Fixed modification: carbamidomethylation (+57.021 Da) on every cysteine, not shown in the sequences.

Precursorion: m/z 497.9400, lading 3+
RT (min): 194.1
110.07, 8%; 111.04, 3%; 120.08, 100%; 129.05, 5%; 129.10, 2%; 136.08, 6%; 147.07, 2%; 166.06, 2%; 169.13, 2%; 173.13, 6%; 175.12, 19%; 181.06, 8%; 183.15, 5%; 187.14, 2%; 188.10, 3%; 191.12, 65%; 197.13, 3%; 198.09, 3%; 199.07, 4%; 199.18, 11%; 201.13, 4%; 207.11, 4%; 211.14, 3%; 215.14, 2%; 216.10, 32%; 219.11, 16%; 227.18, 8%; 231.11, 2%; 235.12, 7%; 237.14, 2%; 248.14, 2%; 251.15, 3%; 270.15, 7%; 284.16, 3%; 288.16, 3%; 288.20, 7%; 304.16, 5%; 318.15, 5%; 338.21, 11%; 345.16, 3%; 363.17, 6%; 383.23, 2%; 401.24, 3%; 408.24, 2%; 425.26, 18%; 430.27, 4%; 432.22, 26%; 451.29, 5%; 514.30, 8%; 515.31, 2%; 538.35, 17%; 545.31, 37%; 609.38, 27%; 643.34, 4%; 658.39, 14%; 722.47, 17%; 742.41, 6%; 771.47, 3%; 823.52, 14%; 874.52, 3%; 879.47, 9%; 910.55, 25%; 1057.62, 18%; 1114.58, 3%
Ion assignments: imm F (120.08); a2 (191.12); int(SQ) (216.10); y5 (609.38); y8 (910.55); y1 (175.12); y9 (1057.62); y3 (425.26); y6 (722.47); y4 (538.35); b2 (219.11); y7 (823.52); imm H (110.07); y2 (288.20); int(FSQ) (363.17); int(TL-H2O) (197.13); int(SQ-H2O) (198.09); int(LH) (251.15); int(SQ-CO) (188.10); int(FSQ-H2O) (345.16); y3-NH3 (408.24); int(TL-CO) (187.14); int(TL) (215.14)
Peptide: AFSQFSTLALHLR with an M+1 precursor [medium]; else AFSQ[+0.9840]FSTLALHLR [very low]
Protein's organism: Homo sapiens
Measured neutral mass: 1490.798 Da (M+1 peak)

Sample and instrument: The sample was prepared from Homo sapiens. Recorded for this sample: strain: HEK293T; material: cells; method: Q Exactive, data-dependent MS/MS. The proteins had been digested by trypsin. The spectra were recorded with HCD fragmentation.